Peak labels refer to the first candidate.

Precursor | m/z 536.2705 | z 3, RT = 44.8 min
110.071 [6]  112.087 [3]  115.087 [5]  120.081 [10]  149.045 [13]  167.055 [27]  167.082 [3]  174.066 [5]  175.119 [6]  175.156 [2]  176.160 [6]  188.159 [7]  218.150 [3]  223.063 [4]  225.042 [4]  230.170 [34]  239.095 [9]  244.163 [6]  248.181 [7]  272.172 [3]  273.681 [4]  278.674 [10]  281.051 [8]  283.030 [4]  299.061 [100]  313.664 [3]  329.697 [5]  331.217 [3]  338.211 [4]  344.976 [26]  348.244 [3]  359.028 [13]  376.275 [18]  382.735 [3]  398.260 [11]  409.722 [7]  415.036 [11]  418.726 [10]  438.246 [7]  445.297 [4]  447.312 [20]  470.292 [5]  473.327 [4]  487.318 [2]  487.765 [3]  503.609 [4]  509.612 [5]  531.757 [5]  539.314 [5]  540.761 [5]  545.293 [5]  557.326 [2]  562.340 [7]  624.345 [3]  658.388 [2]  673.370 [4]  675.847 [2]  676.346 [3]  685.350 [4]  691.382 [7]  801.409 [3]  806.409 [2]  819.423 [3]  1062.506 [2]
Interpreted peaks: {"376.28": "y_1", "447.31": "y_2", "562.34": "y_3", "691.38": "y_4", "806.41": "y_5", "331.22": "b_1", "487.32": "b_2", "244.16": "b_2^2", "673.37": "y_4-H2O", "470.29": "b_2-NH3", "278.67": "b_3-H3PO4^2", "409.72": "b_5-H3PO4^2", "1062.51": "b_7-H3PO4", "531.76": "b_7-H3PO4^2", "503.61": "precursor-H3PO4^3", "112.09": "imm. R-NH3", "120.08": "imm. F", "230.17": "whole tag"}
Best hit: [TMT6plex]-TRS[Phospho]FDEDAK[TMT6plex]
Chance of being right: 0.90
Modified residues: a TMT 6/10/11-plex tag on the N-terminus, phosphorylation on S3 and a TMT 6/10/11-plex tag on K9
Calculated mass: 1605.7805 Da
Mass error: +5.7 ppm
Intensity explained: 29%
Bond coverage: 7 of 8
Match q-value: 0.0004
Species: Homo sapiens
Precursor neutral mass: 1605.790 Da
Residues the ladder does not order: S3-F4

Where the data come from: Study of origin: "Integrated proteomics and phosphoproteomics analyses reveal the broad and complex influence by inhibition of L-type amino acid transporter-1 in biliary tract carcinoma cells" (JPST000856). Material from Homo sapiens was analysed. Conditions of this sample: strain: KKU-213; material: biliary tract cancer cells; extract: IMAC phosphopeptide enrichment. The digest was prepared with trypsin. The instrument in this experiment was Q Exactive.